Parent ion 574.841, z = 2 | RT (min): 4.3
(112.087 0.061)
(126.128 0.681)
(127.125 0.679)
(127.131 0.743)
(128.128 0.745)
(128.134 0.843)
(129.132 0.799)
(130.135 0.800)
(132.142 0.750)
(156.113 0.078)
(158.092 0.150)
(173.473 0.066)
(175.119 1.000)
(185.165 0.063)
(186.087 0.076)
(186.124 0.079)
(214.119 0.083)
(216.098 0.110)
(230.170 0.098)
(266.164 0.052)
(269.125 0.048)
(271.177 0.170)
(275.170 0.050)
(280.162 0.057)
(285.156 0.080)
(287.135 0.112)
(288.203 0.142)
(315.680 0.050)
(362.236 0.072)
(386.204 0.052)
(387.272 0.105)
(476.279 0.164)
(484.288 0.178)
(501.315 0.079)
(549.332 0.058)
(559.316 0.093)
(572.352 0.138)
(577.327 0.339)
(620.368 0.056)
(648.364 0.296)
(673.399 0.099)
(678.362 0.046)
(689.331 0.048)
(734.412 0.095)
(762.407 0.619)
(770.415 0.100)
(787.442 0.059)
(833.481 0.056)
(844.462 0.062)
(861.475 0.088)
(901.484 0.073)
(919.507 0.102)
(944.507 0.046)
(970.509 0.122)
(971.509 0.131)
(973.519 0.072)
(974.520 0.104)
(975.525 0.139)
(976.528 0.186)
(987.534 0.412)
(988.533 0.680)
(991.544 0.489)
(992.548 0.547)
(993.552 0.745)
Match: [iTRAQ8plex]-GNTANVIR
Probability: 90%
Lower-ranked matches: [iTRAQ8plex]-GNTANVLR, 10%
The sequence fits with Ile and with Leu.
Elemental formula: C41[13C]7H85N16[15N]O15
Calculated monoisotopic mass: 1147.6616 Da
Backbone bonds with an ion: 7 of 7
Precursor neutral mass: 1147.667 Da
Residues whose order the peaks leave open: none
Annotation for the leading candidate:
(112.087 0.061) "immonium R-NH3"
(126.128 0.681) "n/a"
(127.125 0.679) "n/a"
(127.131 0.743) "n/a"
(128.128 0.745) "n/a"
(128.134 0.843) "n/a"
(129.132 0.799) "n/a"
(130.135 0.800) "n/a"
(132.142 0.750) "n/a"
(156.113 0.078) "n/a"
(158.092 0.150) "y1-NH3"
(173.473 0.066) "n/a"
(175.119 1.000) "y1"
(185.165 0.063) "n/a"
(186.087 0.076) "n/a"
(186.124 0.079) "n/a"
(214.119 0.083) "n/a"
(216.098 0.110) "n/a"
(230.170 0.098) "n/a"
(266.164 0.052) "n/a"
(269.125 0.048) "NTA-H2O internal"
(271.177 0.170) "y2-NH3"
(275.170 0.050) "n/a"
(280.162 0.057) "n/a"
(285.156 0.080) "ANV internal"
(287.135 0.112) "NTA internal"
(288.203 0.142) "y2"
(315.680 0.050) "n/a"
(362.236 0.072) "b1"
(386.204 0.052) "TANV internal"
(387.272 0.105) "y3"
(476.279 0.164) "b2"
(484.288 0.178) "y4-NH3"
(501.315 0.079) "y4"
(549.332 0.058) "a3"
(559.316 0.093) "b3-H2O"
(572.352 0.138) "y5"
(577.327 0.339) "b3"
(620.368 0.056) "a4"
(648.364 0.296) "b4"
(673.399 0.099) "y6"
(678.362 0.046) "n/a"
(689.331 0.048) "n/a"
(734.412 0.095) "a5"
(762.407 0.619) "b5"
(770.415 0.100) "y7-NH3"
(787.442 0.059) "y7"
(833.481 0.056) "a6"
(844.462 0.062) "n/a"
(861.475 0.088) "b6"
(901.484 0.073) "n/a"
(919.507 0.102) "n/a"
(944.507 0.046) "n/a"
(970.509 0.122) "n/a"
(971.509 0.131) "n/a"
(973.519 0.072) "n/a"
(974.520 0.104) "n/a"
(975.525 0.139) "n/a"
(976.528 0.186) "n/a"
(987.534 0.412) "n/a"
(988.533 0.680) "n/a"
(991.544 0.489) "n/a"
(992.548 0.547) "n/a"
(993.552 0.745) "n/a"

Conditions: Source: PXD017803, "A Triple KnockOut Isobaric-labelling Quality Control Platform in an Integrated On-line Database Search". Source species: Saccharomyces cerevisiae. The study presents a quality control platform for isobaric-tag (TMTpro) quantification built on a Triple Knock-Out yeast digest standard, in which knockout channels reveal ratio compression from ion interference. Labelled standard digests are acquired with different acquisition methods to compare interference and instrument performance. Enzymatic digestion was performed using trypsin. The technique used to fragment the peptides was HCD.